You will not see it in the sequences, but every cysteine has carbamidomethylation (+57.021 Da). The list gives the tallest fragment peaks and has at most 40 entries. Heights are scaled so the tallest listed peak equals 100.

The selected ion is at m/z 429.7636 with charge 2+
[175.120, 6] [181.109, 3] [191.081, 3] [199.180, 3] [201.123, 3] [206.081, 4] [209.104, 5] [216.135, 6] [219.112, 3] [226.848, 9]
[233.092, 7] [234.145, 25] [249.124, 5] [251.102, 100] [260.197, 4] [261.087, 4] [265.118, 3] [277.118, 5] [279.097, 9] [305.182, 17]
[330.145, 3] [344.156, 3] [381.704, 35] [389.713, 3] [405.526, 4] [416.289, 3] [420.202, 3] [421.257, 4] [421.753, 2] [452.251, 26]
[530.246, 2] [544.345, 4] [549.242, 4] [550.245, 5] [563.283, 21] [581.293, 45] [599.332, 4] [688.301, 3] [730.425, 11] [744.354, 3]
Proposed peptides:
1. KWQGVIK | 0.90
Mods: none
Chemical formula: C41H67N11O9
Calculated monoisotopic mass: 857.5123 Da
Error: +0.4 ppm
Bond coverage: 4 of 6
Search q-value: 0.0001
Source protein: Ribosome maturation factor RimP (rimP, P0A8B0)
Species: Escherichia coli
Ion assignments:
[175.120, 6][?] [181.109, 3][?] [191.081, 3][?] [199.180, 3][?] [201.123, 3][?] [206.081, 4][?] [209.104, 5][?] [216.135, 6][?] [219.112, 3][?] [226.848, 9][?]
[233.092, 7][?] [234.145, 25][?] [249.124, 5][?] [251.102, 100][?] [260.197, 4][y2] [261.087, 4][?] [265.118, 3][?] [277.118, 5][?] [279.097, 9][?] [305.182, 17][?]
[330.145, 3][?] [344.156, 3][?] [381.704, 35][?] [389.713, 3][?] [405.526, 4][?] [416.289, 3][y4] [420.202, 3][?] [421.257, 4][?] [421.753, 2][?] [452.251, 26][?]
[530.246, 2][?] [544.345, 4][y5] [549.242, 4][?] [550.245, 5][?] [563.283, 21][?] [581.293, 45][?] [599.332, 4][b5] [688.301, 3][?] [730.425, 11][y6] [744.354, 3][?]
Another precursor seems to contribute: DYEFASK, 2+, precursor 430.20. Ions: 234.145 = y2 | 279.097 = b2 | 305.182 = y3 | 452.251 = y4 | 581.293 = y5 | 744.354 = y6

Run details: Sample source (organism): Escherichia coli. Sample conditions: material: cells. The peptides come from proteins digested with trypsin. Fragmentation was carried out by HCD.